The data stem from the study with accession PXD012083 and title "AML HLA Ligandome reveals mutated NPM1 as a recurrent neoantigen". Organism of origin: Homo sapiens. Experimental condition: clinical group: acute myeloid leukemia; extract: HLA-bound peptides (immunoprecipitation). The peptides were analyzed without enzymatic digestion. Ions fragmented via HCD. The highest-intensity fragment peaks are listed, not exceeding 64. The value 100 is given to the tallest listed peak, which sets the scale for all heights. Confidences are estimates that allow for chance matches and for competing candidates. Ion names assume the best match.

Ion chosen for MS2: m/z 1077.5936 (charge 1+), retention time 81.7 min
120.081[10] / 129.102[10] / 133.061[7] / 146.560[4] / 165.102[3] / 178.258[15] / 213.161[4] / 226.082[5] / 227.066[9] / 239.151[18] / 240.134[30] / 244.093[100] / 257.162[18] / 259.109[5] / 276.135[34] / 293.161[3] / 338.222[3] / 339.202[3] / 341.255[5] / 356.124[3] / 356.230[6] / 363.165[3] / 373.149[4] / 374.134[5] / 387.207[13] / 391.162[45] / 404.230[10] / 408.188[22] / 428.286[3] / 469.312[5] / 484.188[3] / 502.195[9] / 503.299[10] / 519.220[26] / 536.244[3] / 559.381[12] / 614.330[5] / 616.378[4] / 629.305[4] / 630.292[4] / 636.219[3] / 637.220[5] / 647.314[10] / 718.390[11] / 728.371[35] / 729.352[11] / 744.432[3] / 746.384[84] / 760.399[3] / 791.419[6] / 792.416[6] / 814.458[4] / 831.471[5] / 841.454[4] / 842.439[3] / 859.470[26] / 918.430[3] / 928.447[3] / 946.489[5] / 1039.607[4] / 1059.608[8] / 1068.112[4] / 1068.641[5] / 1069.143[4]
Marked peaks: y5+ (559.381), b2+ (244.093), b3+ (391.162), b4+ (519.220), b5+ (647.314), b6+ (746.384), b7+ (859.470), b4-NH3+ (502.195), b5-H2O+ (629.305), b5-NH3+ (630.292), b6-H2O+ (728.371), b6-NH3+ (729.352), b7-H2O+ (841.454), b7-NH3+ (842.439), a3+ (363.165), a6+ (718.390), a7+ (831.471), int VL (213.161), int QK (257.162), int QF (276.135), int KVL (341.255), int QKV (356.230), int FQK (404.230), int KVLS (428.286), int QKVL (469.312), int FQKV (503.299), immonium F (120.081)
Assignment: DQFQKVLSL - very strong, 99%
Formula: C49H80N12O15
Theoretical neutral mass: 1076.5866 Da
Explained intensity: 67%
Cleavages seen: 6 of 8
Neutral mass: 1076.586 Da